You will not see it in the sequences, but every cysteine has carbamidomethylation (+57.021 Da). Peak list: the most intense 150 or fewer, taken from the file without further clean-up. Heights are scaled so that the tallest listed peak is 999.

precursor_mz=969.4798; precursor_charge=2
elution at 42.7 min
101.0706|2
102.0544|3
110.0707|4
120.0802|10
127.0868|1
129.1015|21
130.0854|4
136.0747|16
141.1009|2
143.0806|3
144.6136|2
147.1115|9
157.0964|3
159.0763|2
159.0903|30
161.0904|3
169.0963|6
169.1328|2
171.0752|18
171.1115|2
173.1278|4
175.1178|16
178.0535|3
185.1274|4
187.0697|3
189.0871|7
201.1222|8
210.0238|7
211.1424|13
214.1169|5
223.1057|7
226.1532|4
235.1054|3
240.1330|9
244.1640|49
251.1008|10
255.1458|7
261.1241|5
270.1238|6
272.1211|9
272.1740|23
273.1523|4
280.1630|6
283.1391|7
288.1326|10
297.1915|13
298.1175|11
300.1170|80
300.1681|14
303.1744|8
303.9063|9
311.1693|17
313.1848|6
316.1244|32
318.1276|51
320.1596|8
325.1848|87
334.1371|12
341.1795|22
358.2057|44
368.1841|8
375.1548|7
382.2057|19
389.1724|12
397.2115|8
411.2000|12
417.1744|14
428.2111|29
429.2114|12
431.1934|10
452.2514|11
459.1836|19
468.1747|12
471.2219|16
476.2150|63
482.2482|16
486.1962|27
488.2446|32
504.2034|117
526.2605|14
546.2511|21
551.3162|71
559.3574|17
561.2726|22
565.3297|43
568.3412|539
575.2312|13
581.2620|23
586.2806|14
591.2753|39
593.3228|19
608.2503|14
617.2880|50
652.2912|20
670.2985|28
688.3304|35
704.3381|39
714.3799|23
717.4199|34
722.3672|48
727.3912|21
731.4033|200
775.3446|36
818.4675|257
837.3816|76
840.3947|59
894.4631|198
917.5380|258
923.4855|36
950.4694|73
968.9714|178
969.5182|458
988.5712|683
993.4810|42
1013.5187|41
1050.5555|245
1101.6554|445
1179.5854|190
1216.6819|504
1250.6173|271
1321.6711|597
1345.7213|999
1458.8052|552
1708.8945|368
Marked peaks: 147.11 [y1 +K]; 244.16 [y2 +P]; 358.21 [y3 +N]; 568.34 [y5 +PL]; 731.40 [y6 +Y]; 894.46 [y7 +Y]; 1050.56 [y9 +GV]; 1179.59 [y10 +E]; 1321.67 [y12 +AA]; 189.09 [b2 +ST]; 318.13 [b3 +E]; 504.20 [b4 +W]; 617.29 [b5 +I]; 688.33 [b6 +A]; 129.10 [y1-H2O]; 130.09 [y1-NH3]; 226.15 [y2-H2O]; 341.18 [y3-NH3]; 551.32 [y5-NH3]; 714.38 [y6-NH3]; 171.08 [b2-H2O]; 300.12 [b3-H2O]; 486.20 [b4-H2O]; 161.09 [a2]; 272.12 [int AAE]; 320.16 [int GVY]; 325.18 [int PLN]; 411.20 [int EWI-H2O]; 417.17 [int TEW]; 429.21 [int EWI]; 488.24 [int YPLN]; 102.05 [E immonium]; 136.07 [Y immonium]; 159.09 [W immonium]
Candidate sequences:
1. STEWIAAEGVYYPLNPK (confidence 99%)
Mods: none; Calculated mass: 1936.9571 Da; Error: -6.2 ppm; Matched intensity: 31%; Source protein: MIR domain-containing protein (PPAR00522_LOCUS15256, A0A7S0YPH1); Protein positions: 189-205
Probable co-eluting peptide: KTSYLEDIAVTTGATLVR (2+, m/z 969.53): 175.12 [y1]; 593.32 [b5]; 717.42 [y7]; 722.37 [b6]; 818.47 [y8]; 917.54 [y9]; 950.47 [b8]; 988.57 [y10]; 1101.66 [y11]; 1216.68 [y12]; 1345.72 [y13]; 1458.81 [y14]; 1708.89 [y16]

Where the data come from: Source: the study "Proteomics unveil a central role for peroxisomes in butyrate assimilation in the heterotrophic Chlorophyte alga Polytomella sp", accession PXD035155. Taxon: Polytomella sp. SAG 198.80. The sample: strain: SAG 198.80; material: cells; medium: HAP medium with acetate (1 gC/L); time: exponential growth phase. Peptides were generated by digestion with trypsin. The instrument was Q Exactive HF.